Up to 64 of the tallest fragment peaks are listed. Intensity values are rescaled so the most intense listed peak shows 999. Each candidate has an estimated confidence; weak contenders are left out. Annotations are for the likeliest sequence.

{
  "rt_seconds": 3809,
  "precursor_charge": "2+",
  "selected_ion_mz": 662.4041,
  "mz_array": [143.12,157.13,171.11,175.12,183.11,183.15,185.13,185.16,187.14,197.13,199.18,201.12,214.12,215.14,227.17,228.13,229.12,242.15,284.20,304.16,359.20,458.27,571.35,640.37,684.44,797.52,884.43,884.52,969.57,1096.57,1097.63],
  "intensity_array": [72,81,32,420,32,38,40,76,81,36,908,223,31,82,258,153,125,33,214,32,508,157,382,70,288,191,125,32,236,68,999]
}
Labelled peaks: 143.12: int(IG-CO), 171.11: int(IG), 175.12: y1, 197.13: int(VP), 199.18: a2, 201.12: int(DL-CO), 227.17: b2, 229.12: int(DL), 242.15: int(IGA), 284.20: b3, 359.20: y3, 458.27: y4, 571.35: y5, 640.37: b7, 684.44: y6, 797.52: y7, 969.57: y9, 1097.63: y11
Suggested sequence: LIGAGDLILVPSR
How sure: 99%
Mods: none | Explained intensity: 86% | Backbone bonds with an ion: 9 of 12 | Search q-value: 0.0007 | Stretches of unproven order: G5-D6, P11-S12

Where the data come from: Digestion was done with trypsin. Note that the instrument was Q Exactive HF.